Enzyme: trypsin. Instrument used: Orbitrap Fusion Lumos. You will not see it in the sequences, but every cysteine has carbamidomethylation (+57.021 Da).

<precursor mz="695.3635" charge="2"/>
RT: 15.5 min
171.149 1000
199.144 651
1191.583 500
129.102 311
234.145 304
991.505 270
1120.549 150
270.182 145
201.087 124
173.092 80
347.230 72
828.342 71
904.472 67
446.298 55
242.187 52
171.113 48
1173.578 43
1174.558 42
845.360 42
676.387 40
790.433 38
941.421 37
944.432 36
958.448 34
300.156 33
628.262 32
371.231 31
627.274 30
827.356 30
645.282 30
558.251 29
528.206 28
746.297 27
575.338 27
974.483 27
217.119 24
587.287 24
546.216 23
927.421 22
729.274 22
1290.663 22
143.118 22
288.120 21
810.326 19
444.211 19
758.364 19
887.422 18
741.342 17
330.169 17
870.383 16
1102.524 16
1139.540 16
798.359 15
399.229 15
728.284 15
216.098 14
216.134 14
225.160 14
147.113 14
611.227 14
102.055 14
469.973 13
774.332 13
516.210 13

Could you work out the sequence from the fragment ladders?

Neutral precursor mass: 1388.712 Da, from m/z 695.3635 at charge 2+.

y series, C-terminal end first, starting from the mass of water plus a proton (19.018):
y2 234.145: +215.127 = a gap consistent with K + S
y3 347.230: +113.085 = L/I
y4 446.298: +99.068 = V
y5 575.338: +129.040 = E
y6 676.387: +101.049 = T
y7 790.433: +114.046 = N
y8 904.472: +114.039 = N
y9 991.505: +87.033 = S
y10 1120.549: +129.044 = E
y11 1191.583: +71.034 = A
y12 1290.663: +99.080 = V
Remaining mass between the last y ion and MH+: 99.06 = V

b ladder, read from the N-terminal end, beginning with a proton (1.007):
b2 199.144: +198.137 = maybe V + V
b3 270.182: +71.038 = A
b4 399.229: +129.047 = E
b 944.432: +545.203 = a gap that this step does not resolve

From these steps alone: VVAESNNTEVL[215.127]. Leu and Ile weigh the same, so both are written L.

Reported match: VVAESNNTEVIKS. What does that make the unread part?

- KS: calculated 215.127, observed 215.127
Calculated mass 1388.715 Da; observed 1388.712 Da.

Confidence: 0.99
Assignments:
102.055  immonium E
143.118  internal VA-28
171.113  internal VA
171.149  a2
173.092  internal AE-28
199.144  b2
201.087  internal AE
216.098  internal NT
216.134  y2-18
217.119  y2-17
234.145  y2
242.187  a3
270.182  b3
288.120  internal AES
300.156  internal VAE
347.230  y3
371.231  a4
399.229  b4
444.211  internal NTEV
446.298  y4
575.338  y5
587.287  y11-18^2
676.387  y6
790.433  y7
798.359  b8-17
904.472  y8
944.432  b9
974.483  y9-17
991.505  y9
1120.549  y10
1173.578  y11-18
1174.558  y11-17
1191.583  y11
1290.663  y12